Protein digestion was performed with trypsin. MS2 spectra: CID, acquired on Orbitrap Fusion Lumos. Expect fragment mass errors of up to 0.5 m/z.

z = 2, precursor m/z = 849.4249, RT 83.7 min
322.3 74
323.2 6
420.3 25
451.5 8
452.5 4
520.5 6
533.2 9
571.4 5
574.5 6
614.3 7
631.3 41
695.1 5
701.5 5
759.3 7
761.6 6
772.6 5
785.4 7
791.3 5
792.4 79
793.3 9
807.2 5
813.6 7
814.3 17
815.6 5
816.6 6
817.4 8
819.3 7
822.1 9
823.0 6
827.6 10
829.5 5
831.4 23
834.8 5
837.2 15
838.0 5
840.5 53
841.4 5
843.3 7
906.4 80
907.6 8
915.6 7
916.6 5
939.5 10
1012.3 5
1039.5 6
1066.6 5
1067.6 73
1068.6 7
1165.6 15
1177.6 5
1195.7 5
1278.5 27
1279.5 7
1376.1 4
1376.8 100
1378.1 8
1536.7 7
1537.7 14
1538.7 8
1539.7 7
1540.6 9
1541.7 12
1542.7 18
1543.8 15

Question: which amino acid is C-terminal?
R = arginine.

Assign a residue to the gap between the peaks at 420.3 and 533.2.
The interval measures 112.9 and matches leucine or isoleucine (L/I), residue mass 113.1.

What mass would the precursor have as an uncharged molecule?
Applying (m/z − 1.00728) × 2 yields 1696.835 Da.

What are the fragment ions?
y2	322.3
b1	420.3
b2	533.2
y5-NH3	614.3
y5	631.3
y6	759.3
b5	792.4
b5 isotope	793.3
precursor-H2O^2+	840.5
y7	906.4
y7 isotope	907.6
b6	939.5
a7	1039.5
b7	1067.6
b7 isotope	1068.6
y10	1165.6
y11	1278.5
y11 isotope	1279.5
b10	1376.8

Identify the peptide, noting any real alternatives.
(tmtpro)-DLGSDFQPPDFR (secure, 99%)

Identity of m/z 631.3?
m/z 631.3 is labelled y5, which refers to the last 5 residues (PPDFR), charge 1+.

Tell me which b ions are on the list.
b1, b2, b5, b6, b7 and b10.

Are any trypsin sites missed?
Missed sites: 0.